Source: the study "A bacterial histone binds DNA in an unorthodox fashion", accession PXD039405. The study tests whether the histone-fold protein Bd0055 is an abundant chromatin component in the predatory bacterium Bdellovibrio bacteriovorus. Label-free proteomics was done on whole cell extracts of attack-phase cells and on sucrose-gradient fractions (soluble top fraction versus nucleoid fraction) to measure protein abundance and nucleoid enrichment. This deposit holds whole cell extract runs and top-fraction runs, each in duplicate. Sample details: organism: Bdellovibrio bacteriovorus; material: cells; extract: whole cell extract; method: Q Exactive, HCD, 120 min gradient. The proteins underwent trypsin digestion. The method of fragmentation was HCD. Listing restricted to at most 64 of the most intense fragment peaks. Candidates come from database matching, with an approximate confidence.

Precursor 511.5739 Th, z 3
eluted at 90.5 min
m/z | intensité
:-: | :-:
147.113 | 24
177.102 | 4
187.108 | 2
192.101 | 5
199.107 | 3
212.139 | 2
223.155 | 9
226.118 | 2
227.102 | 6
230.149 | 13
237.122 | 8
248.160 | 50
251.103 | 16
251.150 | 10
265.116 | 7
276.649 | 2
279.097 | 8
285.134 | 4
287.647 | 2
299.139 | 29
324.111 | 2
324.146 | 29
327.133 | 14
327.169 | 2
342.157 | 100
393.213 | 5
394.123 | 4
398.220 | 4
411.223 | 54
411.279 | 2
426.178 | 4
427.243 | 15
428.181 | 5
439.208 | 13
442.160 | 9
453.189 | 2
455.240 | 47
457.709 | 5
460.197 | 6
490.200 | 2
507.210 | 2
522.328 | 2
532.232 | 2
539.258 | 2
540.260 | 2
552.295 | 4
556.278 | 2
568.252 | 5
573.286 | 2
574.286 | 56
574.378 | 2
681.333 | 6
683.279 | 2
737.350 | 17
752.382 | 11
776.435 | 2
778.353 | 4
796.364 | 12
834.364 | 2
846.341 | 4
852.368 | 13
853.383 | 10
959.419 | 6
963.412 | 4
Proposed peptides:
  GFHIPEDYYYTK (99%)
Mods: none | Formula: C74H97N15O21 | Error: +1.0 ppm | Share of listed intensity explained: 86% | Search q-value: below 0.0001
Fragment annotation: y1 147.113; a2 177.102; int. PE-CO 199.107; int. HI-CO 223.155; int. PE 227.102; y2-H2O 230.149; int. YT-CO 237.122; y2 248.160; int. DY-CO 251.103; int. HI 251.150; int. YT 265.116; b5^2 276.649; int. DY 279.097; int. FH 285.134; y4^2 287.647; int. YY-CO 299.139; b3-H2O 324.146; int. YY 327.133; b3 342.157; y3-H2O 393.213; int. FHI 398.220; y3 411.223; a4 427.243; int. YYT 428.181; int. DYY 442.160; b4 455.240; int. YYY 490.200; b5 552.295; y4-H2O 556.278; y4 574.286; b6 681.333; y5 737.350; b7-H2O 778.353; b7 796.364; y6-H2O 834.364; y6 852.368; b8 959.419; y7-H2O 963.412